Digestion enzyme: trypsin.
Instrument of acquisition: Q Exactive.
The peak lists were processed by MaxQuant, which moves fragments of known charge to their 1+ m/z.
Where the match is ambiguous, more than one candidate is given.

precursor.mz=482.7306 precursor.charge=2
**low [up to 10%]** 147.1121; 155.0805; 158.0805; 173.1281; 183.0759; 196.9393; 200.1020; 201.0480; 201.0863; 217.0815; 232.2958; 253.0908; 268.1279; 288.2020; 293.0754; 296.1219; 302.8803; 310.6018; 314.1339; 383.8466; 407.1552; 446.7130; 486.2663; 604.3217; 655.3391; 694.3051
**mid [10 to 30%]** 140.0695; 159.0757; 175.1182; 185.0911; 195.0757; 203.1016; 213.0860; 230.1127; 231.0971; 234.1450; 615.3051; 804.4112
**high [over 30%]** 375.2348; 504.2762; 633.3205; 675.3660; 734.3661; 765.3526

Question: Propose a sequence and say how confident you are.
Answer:
- ETTEESLR (confident)

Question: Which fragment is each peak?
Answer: 175.1182 (y1) | 203.1016 (a2) | 213.0860 (b2-H2O) | 217.0815 (int. ES) | 231.0971 (b2) | 288.2020 (y2) | 314.1339 (b3-H2O) | 375.2348 (y3) | 486.2663 (y4-H2O) | 504.2762 (y4) | 615.3051 (y5-H2O) | 633.3205 (y5) | 734.3661 (y6)

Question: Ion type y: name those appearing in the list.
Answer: y1, y2, y3, y4, y5 and y6.

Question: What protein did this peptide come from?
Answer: Heterogeneous nuclear ribonucleoproteins A2/B1 (HNRNPA2B1, P22626), residues 31 to 38.

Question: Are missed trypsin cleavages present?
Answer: No missed sites.

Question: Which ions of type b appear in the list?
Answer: b2.